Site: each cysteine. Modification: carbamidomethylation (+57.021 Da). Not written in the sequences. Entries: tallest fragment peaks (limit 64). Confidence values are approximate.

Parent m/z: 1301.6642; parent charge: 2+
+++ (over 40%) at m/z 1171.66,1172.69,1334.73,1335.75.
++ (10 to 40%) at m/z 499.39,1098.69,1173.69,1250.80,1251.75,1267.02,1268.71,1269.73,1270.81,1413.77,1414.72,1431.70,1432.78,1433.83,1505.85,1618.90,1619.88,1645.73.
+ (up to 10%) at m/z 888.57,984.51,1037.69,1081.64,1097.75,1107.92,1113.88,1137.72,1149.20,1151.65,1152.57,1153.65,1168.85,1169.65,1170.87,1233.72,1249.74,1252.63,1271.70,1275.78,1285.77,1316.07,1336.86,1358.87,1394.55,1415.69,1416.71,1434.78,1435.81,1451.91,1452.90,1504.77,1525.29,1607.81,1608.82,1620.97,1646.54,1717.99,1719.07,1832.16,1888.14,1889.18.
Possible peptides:
#1 AADALSWGLVNAVYPADELM(+15.99)PAALK	secure
Modifications: oxidation on M20; Formula: C118H184N28O36S; Precursor mass error: -0.4 ppm; Neutral mass: 2601.314 Da; Order not fixed by the main ion series: A1-A4, L5-S6, G8-L9, P15-D17, E18-M20, P21-K25
Fragment ions:
m/z 499.39: y5
m/z 888.57: y8
m/z 984.51: b10
m/z 1037.69: y19²⁺
m/z 1081.64: b11-NH3
m/z 1098.69: b11
m/z 1137.72: y21²⁺
m/z 1151.65: b12-H2O
m/z 1152.57: b12-NH3
m/z 1169.65: b12
m/z 1171.66: y11
m/z 1172.69: y11 13C
m/z 1250.80: b13-H2O
m/z 1251.75: b13-NH3
m/z 1252.63: b13-NH3 13C
m/z 1268.71: b13
m/z 1269.73: b13 13C
m/z 1334.73: y12
m/z 1335.75: y12 13C
m/z 1413.77: b14-H2O
m/z 1414.72: b14-NH3
m/z 1415.69: b14-NH3 13C
m/z 1431.70: b14
m/z 1432.78: b14 13C
m/z 1433.83: y13
m/z 1434.78: y13 13C
m/z 1504.77: y14
m/z 1618.90: y15
m/z 1619.88: y15 13C
m/z 1717.99: y16
m/z 1719.07: y16 13C
m/z 1888.14: y18
m/z 1889.18: y18 13C

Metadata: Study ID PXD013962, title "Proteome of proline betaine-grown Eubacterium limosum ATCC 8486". Species sampled: Eubacterium limosum. Experimental condition: strain: ATCC 8486; material: cells; medium: defined medium with 50 mM proline betaine; treatment: growth substrate proline betaine. Cleavage enzyme: trypsin. Spectrometer: Orbitrap Fusion. Expect fragment mass errors of up to 0.5 m/z.